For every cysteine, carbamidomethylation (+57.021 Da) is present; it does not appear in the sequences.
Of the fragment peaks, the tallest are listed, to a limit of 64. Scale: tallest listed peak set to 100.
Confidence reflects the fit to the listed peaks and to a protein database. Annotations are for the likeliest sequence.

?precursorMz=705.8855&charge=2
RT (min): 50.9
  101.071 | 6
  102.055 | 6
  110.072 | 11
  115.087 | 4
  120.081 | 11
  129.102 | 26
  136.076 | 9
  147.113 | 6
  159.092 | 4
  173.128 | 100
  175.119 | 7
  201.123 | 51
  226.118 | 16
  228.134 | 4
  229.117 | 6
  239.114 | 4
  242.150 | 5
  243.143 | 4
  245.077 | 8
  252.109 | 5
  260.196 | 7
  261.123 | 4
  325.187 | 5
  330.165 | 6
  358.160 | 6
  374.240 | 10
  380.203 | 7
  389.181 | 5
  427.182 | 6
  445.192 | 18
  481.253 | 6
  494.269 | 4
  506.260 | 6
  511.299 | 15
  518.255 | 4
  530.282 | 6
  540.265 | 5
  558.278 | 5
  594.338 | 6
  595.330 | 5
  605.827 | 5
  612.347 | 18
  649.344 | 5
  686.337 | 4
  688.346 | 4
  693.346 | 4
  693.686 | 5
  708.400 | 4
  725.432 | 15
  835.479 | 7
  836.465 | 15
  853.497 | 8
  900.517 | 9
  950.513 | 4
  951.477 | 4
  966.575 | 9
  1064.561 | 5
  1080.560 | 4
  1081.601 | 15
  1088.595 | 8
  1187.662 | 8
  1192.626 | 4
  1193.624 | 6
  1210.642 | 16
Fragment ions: 260.196 [y2 +KI]; 374.240 [y3 +N]; 511.299 [y4 +H]; 612.347 [y5 +T]; 725.432 [y6 +L]; 853.497 [y7 +Q]; 966.575 [y8 +L]; 1081.601 [y9 +D]; 1210.642 [y10 +E]; 605.827 [y10^2+]; 201.123 [b2 +SL]; 330.165 [b3 +E]; 445.192 [b4 +D]; 558.278 [b5 +L]; 686.337 [b6 +Q]; 494.269 [y4-NH3]; 594.338 [y5-H2O]; 708.400 [y6-NH3]; 835.479 [y7-H2O]; 836.465 [y7-NH3]; 1192.626 [y10-H2O]; 1193.624 [y10-NH3]; 427.182 [b4-H2O]; 540.265 [b5-H2O]; 173.128 [a2]; 530.282 [a5]; 229.117 [internal DL]; 239.114 [internal TH]; 242.150 [internal LQ]; 243.143 [internal NK]; 245.077 [internal ED]; 252.109 [internal HN]; 358.160 [internal LED]; 380.203 [internal HNK]; 481.253 [internal THNK]; 101.071 [immonium Q]; 102.055 [immonium E]; 110.072 [immonium H]
Matches:
1. SLEDLQLTHNKI, 99%
Modifications: none
Chemical formula: C61H103N17O21
Calculated mass: 1409.7514 Da
Precursor error: +3.5 ppm
Bonds covered: 9 of 11
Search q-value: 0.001
Neutral mass: 1409.756 Da
Residues whose order the peaks leave open: S1-L2, K11-I12

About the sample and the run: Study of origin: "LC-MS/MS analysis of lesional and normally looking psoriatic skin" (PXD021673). The origin of the sample is Homo sapiens. Sample details: material: healthy skin; clinical group: healthy volunteer. Enzymatic digestion was performed using trypsin. The mass spectrometer used was Q Exactive, with HCD as the fragmentation method.